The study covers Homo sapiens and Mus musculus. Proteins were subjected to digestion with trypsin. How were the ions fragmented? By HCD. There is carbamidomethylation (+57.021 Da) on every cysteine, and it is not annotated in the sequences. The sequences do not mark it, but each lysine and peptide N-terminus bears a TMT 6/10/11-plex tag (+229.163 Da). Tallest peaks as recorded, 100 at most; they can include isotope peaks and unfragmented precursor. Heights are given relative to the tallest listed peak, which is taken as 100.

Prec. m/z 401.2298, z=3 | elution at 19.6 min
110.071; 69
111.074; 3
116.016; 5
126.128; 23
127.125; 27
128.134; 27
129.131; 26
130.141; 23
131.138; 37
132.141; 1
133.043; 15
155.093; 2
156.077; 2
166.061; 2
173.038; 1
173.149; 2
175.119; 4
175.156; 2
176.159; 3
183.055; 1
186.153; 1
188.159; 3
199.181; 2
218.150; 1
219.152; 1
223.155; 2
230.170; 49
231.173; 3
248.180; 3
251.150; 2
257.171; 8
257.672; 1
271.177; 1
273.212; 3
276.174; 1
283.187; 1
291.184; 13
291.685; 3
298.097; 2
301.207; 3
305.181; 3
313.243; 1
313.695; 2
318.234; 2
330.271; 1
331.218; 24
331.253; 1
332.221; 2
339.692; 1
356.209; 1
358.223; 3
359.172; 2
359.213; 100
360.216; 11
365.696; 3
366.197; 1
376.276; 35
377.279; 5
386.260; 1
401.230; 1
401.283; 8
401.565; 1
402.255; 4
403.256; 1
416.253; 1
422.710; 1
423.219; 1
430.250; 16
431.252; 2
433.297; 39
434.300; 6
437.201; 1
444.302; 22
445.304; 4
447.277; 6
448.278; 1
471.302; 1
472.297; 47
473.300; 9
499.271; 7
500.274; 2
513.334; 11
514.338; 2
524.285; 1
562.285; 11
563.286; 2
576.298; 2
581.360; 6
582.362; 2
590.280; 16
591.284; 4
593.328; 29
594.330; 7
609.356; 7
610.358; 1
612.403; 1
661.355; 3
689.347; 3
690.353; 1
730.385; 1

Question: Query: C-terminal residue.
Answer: Lysine (K)

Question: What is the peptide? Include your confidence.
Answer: AGPPGCGK - 99%

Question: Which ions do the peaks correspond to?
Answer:
126.128: tag reporter
127.125: tag reporter
128.134: tag reporter
129.131: tag reporter
130.141: tag reporter
131.138: tag reporter
132.141: tag reporter isotope
133.043: imm. C(cam)
230.170: tag ion
231.173: tag ion isotope
273.212: a1
301.207: b1
376.276: y1
377.279: y1 isotope
401.230: p+++
401.565: p+++ isotope
433.297: y2
434.300: y2 isotope
576.298: y3-NH3
581.360: a5
582.362: a5 isotope
593.328: y3
594.330: y3 isotope
609.356: b5
610.358: b5 isotope

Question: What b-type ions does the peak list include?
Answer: b1 and b5.

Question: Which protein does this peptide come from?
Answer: Nuclear valosin-containing protein-like (NVL, O15381, Homo sapiens), residues 621 to 628 (not unique: other genes encoding it, 1).

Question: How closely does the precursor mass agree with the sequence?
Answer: From the calculated m/z, 401.2303, an error of -1.2 ppm follows.

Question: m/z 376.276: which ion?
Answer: You are looking at y1 at m/z 376.276, which corresponds to the last residue (K), charge 1+.